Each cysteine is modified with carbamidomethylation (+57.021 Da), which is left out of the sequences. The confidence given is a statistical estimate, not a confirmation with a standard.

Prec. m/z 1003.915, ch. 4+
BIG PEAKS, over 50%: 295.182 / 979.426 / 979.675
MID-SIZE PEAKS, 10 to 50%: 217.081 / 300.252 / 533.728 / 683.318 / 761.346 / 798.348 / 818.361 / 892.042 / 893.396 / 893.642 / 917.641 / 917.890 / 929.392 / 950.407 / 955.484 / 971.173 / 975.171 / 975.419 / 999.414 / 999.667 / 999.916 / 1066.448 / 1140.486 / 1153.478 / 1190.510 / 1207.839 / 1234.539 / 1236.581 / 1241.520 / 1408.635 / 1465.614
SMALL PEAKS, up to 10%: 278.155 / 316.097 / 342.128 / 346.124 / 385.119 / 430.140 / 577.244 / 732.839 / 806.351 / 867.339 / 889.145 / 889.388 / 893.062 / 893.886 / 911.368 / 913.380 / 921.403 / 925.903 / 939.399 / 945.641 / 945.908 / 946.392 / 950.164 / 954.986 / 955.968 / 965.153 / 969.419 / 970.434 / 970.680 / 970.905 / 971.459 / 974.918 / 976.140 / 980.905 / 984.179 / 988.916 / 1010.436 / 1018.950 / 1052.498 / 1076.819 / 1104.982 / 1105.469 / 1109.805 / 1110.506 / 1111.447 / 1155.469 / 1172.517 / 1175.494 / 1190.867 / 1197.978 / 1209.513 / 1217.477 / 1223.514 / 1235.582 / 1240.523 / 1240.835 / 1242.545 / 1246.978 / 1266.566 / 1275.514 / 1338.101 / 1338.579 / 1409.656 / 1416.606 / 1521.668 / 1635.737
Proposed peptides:
1. SEEPEDSVHR[+6.0201]S[+79.9663]PCHAGDCQLNGPTLSHMDSWDNR[+6.0201] (80%)
2. SEEPEDS[+79.9663]VHR[+6.0201]SPCHAGDCQLNGPTLSHMDSWDNR[+6.0201] (15%)
The site of the modification is ambiguous.
Protein match: Zinc finger protein 646 (ZNF646, O15015); Residues: 1486-1519; Protein's organism: Homo sapiens; Observed mass: 4011.631 Da
Peak assignments (best match):
  295.182 y2
  683.318 y5
  798.348 y6
  929.392 y7
  1066.448 y8
  533.728 y8^2
  1153.478 y9
  577.244 y9^2
  1266.566 y10
  732.839 y12^2
  1521.668 y13
  761.346 y13^2
  1635.737 y14
  818.361 y14^2
  1018.950 y17^2
  1104.982 y19^2
  1140.486 y20^2
  806.351 y21^3
  892.042 y23^3
  917.641 y31^4
  217.081 b2
  346.124 b3
  1172.517 b10
  867.339 b14^2
  278.155 y2-NH3
  911.368 y7-H2O
  1010.436 y17-NH3^2
  1338.579 b12-H3PO4
  1465.614 b26-NH3^2
  979.426 precursor-H3PO4^4
  999.414 precursor-H2O^4
  999.667 precursor-NH3^4
  342.128 internal PED
  917.890 y31^4 M+1
  979.675 precursor-H3PO4^4 M+1
  999.916 precursor-NH3^4 M+1

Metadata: The material is from Homo sapiens. Peptides were generated by digestion with trypsin. Mass spectrometer: Q Exactive HF-X. Fragmentation method: HCD.